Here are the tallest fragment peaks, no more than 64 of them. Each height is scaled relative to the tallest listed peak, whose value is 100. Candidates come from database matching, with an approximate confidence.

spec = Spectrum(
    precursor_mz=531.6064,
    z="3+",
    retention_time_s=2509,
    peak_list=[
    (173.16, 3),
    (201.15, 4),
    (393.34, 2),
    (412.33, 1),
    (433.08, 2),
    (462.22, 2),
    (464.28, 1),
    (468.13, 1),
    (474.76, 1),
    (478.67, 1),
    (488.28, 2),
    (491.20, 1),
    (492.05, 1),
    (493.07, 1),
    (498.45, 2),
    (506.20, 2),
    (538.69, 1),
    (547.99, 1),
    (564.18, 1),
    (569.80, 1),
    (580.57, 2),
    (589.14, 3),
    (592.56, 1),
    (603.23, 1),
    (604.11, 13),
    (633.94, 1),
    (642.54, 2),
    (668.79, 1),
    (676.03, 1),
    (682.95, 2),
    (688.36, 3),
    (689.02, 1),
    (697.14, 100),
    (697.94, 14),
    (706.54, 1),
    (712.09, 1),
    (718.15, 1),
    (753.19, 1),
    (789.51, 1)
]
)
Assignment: SIGEMTTSNLGKQAR - 0.90
Molecular formula: C64H113N21O24S
Monoisotopic mass: 1591.7988 Da
Precursor mass error: -0.9 ppm
Explained intensity: 65%
Cleavages seen: 2 of 14
Protein: Winged helix-turn-helix transcriptional regulator (JK351_19885, A0A8T5CSR3)
Organism: Haloferax volcanii
Assigned peaks:
  604.11 y11^2
  697.14 y13^2
  201.15 b2
  173.16 a2

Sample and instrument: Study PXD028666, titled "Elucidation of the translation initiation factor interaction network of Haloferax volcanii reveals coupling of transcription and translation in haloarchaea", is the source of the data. The sample originates from Haloferax volcanii. The study maps the protein-protein interaction network of archaeal translation initiation factors and RNA polymerase subunits in Haloferax volcanii. N-terminally His6-tagged baits were overproduced in deletion or wild-type strains, affinity isolated under high salt, and co-isolated proteins identified by LC-MS/MS, with DHFR-overproducing and empty-vector strains as negative controls, in three biological replicates. Nickel-chelating Sepharose affinity eluates dialyzed, trypsin digested, C18 desalted; nanoLC on 50 cm C18 column, Orbitrap Velos Pro, data-dependent CID or HCD MS/MS; Proteome Discoverer SEQUEST search. Sample conditions: material: cytoplasmic extract, nickel affinity eluate; extract: His6-tag co-affinity isolation, tryptic digest. Proteolysis: trypsin. Spectra were recorded on LTQ Orbitrap Velos using CID fragmentation. MS2 resolution: low (0.5 m/z tolerance).